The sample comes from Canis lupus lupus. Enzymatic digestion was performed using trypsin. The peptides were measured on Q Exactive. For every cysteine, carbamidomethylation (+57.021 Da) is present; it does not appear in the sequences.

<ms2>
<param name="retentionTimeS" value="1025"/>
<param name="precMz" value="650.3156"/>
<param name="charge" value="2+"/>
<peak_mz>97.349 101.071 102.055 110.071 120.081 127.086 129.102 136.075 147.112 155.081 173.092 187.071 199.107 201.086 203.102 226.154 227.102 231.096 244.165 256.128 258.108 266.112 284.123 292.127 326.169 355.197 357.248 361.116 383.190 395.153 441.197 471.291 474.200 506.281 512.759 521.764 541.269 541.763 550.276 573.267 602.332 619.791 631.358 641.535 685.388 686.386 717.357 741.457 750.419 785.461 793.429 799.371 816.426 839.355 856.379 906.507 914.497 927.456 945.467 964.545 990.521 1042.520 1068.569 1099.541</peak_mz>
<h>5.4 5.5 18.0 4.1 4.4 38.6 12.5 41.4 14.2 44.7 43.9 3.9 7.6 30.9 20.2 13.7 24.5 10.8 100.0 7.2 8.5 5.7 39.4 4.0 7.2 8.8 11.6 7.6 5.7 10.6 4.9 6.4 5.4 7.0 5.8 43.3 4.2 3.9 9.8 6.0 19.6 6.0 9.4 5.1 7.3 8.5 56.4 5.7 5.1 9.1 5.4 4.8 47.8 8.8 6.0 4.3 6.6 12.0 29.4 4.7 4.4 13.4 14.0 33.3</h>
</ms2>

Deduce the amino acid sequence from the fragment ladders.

For precursor m/z 650.3156 and charge 2+: neutral mass 1298.617 Da.

Series: y; read from: C-terminus; start: water plus a proton (19.018):
y1 147.112: +128.094 = K
y2 244.165: +97.053 = P
y3 357.248: +113.083 = L/I
y4 471.291: +114.043 = N
y5 602.332: +131.041 = M
y6 717.357: +115.025 = D
y7 816.426: +99.069 = V
y8 945.467: +129.041 = E
y9 1042.520: +97.053 = P
y10 1099.541: +57.021 = G
Remainder from the last y ion to MH+: 200.08 = tentatively A + E, order unknown

Here is the b series, read from the N-terminus and starting from a proton (1.007):
b2 201.086: +200.079 = tentatively A + E, order unknown
b3 258.108: +57.022 = G

Sequence with mass gaps: [gap 200.079]GPEVDMNLPK. Read L as L or I.

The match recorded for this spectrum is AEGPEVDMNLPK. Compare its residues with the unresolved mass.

- AE: calculated 200.080, observed 200.079
Whole peptide: calculated 1298.618 Da, measured 1298.617.

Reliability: 99%
Peaks accounted for:
ion	m/z
y2	244.165
y6	717.357
y7	816.426
internal GP	155.081
a2	173.092
y9^2	521.764
internal EGP	284.123
internal GP-CO	127.086
y10	1099.541
b2	201.086
y8	945.467
internal PE	227.102
y5	602.332
immonium E	102.055
y1	147.112
y2-H2O	226.154
y9	1042.520
y1-H2O	129.102
y8-H2O	927.456
y3	357.248
y10^2	550.276
b3	258.108
internal DMN	361.116
internal PE-CO	199.107
internal PEV	326.169
y4	471.291
y9-H2O^2	512.759
internal GPEV	383.190
internal EGP-H2O	266.112
internal DMNL	474.200
internal PEVD	441.197
y10-H2O^2	541.269
y10-NH3^2	541.763
internal EG	187.071